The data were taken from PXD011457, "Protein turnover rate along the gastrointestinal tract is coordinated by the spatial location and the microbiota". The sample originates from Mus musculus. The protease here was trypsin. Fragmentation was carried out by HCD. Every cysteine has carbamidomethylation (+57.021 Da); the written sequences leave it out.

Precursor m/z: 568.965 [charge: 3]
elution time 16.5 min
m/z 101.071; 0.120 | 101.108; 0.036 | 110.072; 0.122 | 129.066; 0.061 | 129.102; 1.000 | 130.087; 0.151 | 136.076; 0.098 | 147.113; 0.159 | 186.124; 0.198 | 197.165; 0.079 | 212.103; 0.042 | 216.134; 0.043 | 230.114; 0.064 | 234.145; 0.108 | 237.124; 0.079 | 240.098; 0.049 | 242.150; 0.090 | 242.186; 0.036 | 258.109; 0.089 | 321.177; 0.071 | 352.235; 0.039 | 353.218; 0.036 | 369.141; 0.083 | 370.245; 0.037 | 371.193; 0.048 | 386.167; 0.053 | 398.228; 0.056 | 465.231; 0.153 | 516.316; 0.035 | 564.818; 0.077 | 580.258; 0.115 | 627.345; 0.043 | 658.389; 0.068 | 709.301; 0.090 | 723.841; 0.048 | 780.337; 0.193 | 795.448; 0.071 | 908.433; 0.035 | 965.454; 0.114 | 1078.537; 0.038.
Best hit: KLQEQLGKAEDGSSSK (prob. 0.99)
Modifications: none | Cleavages seen: 12 of 15 | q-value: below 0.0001 | From protein: Ribosome-binding protein 1 (Rrbp1, Q99PL5) | Location: 1585-1600 | Species: Mus musculus | Measured neutral mass: 1703.873 Da | Order not fixed by the main ion series: K1-L2, E4-Q5, G12-S13
Ions assigned:
m/z 101.071; 0.120 (imm(Q)) | 101.108; 0.036 (a1) | 110.072; 0.122 (?) | 129.066; 0.061 (?) | 129.102; 1.000 (y1-H2O) | 130.087; 0.151 (y1-NH3) | 136.076; 0.098 (?) | 147.113; 0.159 (y1) | 186.124; 0.198 (?) | 197.165; 0.079 (?) | 212.103; 0.042 (?) | 216.134; 0.043 (y2-H2O) | 230.114; 0.064 (?) | 234.145; 0.108 (y2) | 237.124; 0.079 (?) | 240.098; 0.049 (?) | 242.150; 0.090 (?) | 242.186; 0.036 (b2) | 258.109; 0.089 (?) | 321.177; 0.071 (y3) | 352.235; 0.039 (b3-H2O) | 353.218; 0.036 (b3-NH3) | 369.141; 0.083 (?) | 370.245; 0.037 (b3) | 371.193; 0.048 (LQE internal) | 386.167; 0.053 (QEQ internal) | 398.228; 0.056 (?) | 465.231; 0.153 (y5) | 516.316; 0.035 (?) | 564.818; 0.077 (?) | 580.258; 0.115 (y6) | 627.345; 0.043 (b5) | 658.389; 0.068 (?) | 709.301; 0.090 (y7) | 723.841; 0.048 (y14-NH3++) | 780.337; 0.193 (y8) | 795.448; 0.071 (?) | 908.433; 0.035 (y9) | 965.454; 0.114 (y10) | 1078.537; 0.038 (y11).